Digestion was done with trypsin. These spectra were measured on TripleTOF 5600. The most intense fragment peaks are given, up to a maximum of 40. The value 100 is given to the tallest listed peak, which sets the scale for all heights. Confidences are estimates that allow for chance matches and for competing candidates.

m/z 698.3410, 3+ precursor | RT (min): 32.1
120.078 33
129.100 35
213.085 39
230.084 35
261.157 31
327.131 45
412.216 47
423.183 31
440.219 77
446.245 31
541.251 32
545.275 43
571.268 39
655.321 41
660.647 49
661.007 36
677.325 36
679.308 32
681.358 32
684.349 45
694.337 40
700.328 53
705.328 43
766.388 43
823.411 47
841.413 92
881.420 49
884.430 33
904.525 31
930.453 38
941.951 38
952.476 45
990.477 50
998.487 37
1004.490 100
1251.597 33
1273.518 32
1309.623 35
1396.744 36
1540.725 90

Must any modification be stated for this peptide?
No.

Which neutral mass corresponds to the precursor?
2092.001 Da; that is (m/z − 1.00728) times 3.

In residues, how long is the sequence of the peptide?
Residues: 19.

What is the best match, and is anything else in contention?
IPDNLGSSPAHYFTFANNK
Match confidence: almost certain

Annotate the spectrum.
261.157 = y2, 841.413 = y7, 1004.490 = y8, 571.268 = y9^2, 1309.623 = y11, 655.321 = y11^2, 1540.725 = y14, 884.430 = y16^2, 941.951 = y17^2, 990.477 = y18^2, 660.647 = y18^3, 440.219 = b4, 881.420 = b9, 952.476 = b10, 545.275 = b11^2, 700.328 = b13^2, 677.325 = y6-17, 823.411 = y7-18, 412.216 = y7-18^2, 423.183 = b4-17, 766.388 = b8-18, 327.131 = internal PDN, 120.078 = imm. F